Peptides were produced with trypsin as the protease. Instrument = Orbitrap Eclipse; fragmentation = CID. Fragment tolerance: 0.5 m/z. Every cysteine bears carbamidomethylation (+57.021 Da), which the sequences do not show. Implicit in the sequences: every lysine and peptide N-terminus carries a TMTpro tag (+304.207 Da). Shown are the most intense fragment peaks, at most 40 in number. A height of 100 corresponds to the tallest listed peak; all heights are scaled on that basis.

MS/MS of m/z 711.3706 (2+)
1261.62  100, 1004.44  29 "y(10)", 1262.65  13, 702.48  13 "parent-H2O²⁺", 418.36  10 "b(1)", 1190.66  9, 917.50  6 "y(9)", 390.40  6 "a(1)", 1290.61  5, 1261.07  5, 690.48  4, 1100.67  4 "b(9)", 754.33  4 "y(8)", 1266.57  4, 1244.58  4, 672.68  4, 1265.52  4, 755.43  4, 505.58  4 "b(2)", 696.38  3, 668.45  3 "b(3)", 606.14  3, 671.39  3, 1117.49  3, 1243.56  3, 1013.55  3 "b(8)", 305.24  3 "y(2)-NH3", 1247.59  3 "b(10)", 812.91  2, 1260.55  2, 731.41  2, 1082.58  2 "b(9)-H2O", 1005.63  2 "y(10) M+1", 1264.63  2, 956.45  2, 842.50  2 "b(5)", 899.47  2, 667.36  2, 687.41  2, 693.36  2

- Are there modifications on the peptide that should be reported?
  No.

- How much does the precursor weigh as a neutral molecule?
  M = (m/z − 1.00728) × 2 = 1420.727 Da.

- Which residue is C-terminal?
  Arginine, written R.

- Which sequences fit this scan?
  ISYSSGGGSFR
P(correct): 0.99